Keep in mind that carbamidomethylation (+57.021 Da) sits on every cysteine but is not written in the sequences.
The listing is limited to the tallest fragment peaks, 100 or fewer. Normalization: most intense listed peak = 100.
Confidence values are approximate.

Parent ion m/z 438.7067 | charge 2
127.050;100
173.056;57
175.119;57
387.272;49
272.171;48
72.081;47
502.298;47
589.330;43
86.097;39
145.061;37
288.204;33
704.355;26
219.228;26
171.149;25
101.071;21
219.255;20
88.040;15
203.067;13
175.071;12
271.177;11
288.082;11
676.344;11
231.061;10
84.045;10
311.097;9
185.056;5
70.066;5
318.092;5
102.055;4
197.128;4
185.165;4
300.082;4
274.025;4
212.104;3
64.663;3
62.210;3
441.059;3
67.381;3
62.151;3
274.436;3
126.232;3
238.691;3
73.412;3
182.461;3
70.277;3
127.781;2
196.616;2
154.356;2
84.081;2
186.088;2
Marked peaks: imm V 72.081, imm L/I 86.097, imm D 88.040, a2 145.061, b2 173.056, DS-CO internal 175.071, y1 175.119, DS-H2O internal 185.056, DS internal 203.067, DD internal 231.061, y2-NH3 271.177, b3 288.082, y2 288.204, DDS-H2O internal 300.082, DDS internal 318.092, y3 387.272, y4 502.298, y5 589.330, y6 704.355
Putative peptide: GDDSDVIR
Match probability: 99%
Also possible: none found
PTMs: none; Formula: C34H57N11O16; Monoisotopic mass: 875.3985 Da; Explained intensity: 61%; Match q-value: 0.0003; Order not fixed by the main ion series: G1-D2

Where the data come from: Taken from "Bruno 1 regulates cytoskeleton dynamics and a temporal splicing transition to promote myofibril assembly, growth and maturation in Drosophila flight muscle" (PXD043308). Sample species: Drosophila melanogaster. Experimental condition: material: flight muscle. The sample was digested using trypsin. MS2 spectra: HCD, acquired on Q Exactive HF.